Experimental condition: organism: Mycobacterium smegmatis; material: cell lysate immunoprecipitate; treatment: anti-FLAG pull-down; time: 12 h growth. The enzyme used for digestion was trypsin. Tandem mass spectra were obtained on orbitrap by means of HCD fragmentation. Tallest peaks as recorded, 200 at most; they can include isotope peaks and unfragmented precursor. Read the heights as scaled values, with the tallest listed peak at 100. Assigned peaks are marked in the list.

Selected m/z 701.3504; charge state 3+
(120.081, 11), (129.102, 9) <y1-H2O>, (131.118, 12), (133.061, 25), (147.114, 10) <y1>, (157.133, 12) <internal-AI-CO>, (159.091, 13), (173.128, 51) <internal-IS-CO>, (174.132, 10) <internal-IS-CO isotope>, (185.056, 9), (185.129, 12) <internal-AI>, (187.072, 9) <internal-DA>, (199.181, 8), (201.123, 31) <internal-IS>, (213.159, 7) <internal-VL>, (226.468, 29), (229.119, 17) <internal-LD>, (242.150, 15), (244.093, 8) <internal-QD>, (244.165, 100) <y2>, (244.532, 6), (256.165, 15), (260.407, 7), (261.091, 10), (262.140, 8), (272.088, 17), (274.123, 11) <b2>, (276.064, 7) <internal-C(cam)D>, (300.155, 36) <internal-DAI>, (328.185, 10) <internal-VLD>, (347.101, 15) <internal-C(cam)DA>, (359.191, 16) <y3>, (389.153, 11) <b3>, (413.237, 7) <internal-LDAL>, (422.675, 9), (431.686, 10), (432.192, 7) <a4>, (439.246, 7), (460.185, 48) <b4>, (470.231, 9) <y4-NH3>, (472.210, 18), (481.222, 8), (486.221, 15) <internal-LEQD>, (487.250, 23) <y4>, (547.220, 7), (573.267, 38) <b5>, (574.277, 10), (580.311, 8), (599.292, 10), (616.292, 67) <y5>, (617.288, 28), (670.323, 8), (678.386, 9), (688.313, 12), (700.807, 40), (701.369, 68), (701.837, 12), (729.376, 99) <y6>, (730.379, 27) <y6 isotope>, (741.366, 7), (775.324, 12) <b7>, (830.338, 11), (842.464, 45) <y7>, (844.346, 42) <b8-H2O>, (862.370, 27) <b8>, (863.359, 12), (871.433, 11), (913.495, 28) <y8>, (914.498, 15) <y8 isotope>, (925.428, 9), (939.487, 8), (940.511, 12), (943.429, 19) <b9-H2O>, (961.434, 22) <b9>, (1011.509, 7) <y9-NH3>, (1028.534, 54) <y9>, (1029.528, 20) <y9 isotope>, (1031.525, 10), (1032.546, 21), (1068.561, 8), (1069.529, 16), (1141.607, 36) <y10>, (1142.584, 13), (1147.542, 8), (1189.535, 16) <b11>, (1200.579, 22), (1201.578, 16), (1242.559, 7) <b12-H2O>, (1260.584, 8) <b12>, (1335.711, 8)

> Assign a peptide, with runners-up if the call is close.
IC(cam)DAISDSVLDALLEQDPK
Confidence in the match: 99%
Lower-ranked matches: none

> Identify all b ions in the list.
b2, b3, b4, b5, b7, b8, b9, b11 and b12.

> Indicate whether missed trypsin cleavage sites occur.
Zero.